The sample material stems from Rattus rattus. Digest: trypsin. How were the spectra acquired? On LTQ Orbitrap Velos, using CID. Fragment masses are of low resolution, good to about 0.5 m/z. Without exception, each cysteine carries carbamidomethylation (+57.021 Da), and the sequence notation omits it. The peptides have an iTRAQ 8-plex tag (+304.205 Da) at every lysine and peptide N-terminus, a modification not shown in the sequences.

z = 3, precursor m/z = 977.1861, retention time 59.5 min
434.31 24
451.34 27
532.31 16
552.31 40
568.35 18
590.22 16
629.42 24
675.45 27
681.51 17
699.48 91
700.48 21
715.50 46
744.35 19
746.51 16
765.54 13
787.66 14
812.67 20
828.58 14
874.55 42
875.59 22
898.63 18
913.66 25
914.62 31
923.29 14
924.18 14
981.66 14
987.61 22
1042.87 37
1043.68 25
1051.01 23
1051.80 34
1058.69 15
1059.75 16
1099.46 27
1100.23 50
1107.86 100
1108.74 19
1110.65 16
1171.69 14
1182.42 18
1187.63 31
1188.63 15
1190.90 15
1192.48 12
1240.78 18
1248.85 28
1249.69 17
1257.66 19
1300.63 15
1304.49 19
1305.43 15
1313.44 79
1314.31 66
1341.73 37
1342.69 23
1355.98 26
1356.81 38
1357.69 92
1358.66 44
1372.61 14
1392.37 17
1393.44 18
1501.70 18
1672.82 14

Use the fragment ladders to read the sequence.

The 3+ precursor ion, m/z 977.1861, has neutral mass 2928.536 Da.

Start at 19.018 (water plus a proton) and follow the y series from the C-terminus:
y? 765.54: +746.52 = residues not identified by this step
y? 981.66: +216.12 = possibly D + T, or E + S
y? 1110.65: +128.99 = E
y? 1257.66: +147.01 = F
y? 1372.61: +114.95 = D
y? 1501.70: +129.09 = E
Intact peptide (MH+) less the final y ion: 1427.84 = residues not identified by this step

b fragments, read from the N-terminus, starting with one proton (1.007):
b1 434.31: +433.30 = E with the terminal +304.21
b3 675.45: +241.14 = possibly L/I + Q
b4 746.51: +71.06 = A
b5 874.55: +128.04 = Q
b6 987.61: +113.06 = L/I
b7 1058.69: +71.08 = A
b8 1187.63: +128.94 = E
b9 1300.63: +113.00 = L/I
b? 1672.82: +372.19 = a gap consistent with W + W

From b 1300.63, y 1501.70 and the neutral mass: 128.22 = Q

Sequence with mass gaps: E{241.14}AQLAELQEDFE{216.12}{746.52}. Leu and Ile weigh the same, so both are written L.

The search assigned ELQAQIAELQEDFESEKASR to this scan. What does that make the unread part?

The gap of 241.14 is LQ, calculated 241.143.
The gap of 216.12 is SE, calculated 216.075.
The gap of 746.52 is K[+304.2054]ASR, calculated 746.471.
Peptide mass: 2928.529 Da (calculated).

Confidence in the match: 99%
Peak identities: 765.54 -> y(4) | 981.66 -> y(6) +SE | 1110.65 -> y(7) +E | 1257.66 -> y(8) +F | 629.42 -> y(8)^2 | 1372.61 -> y(9) +D | 1501.70 -> y(10) +E | 1192.48 -> y(18)^2 | 1248.85 -> y(19)^2 +L | 434.31 -> b(1) +E | 675.45 -> b(3) +LQ | 746.51 -> b(4) +A | 874.55 -> b(5) +Q | 987.61 -> b(6) +I | 1058.69 -> b(7) +A | 1187.63 -> b(8) +E | 1300.63 -> b(9) +L | 1672.82 -> b(12) +QED | 875.59 -> b(5) M+1 | 1188.63 -> b(8) M+1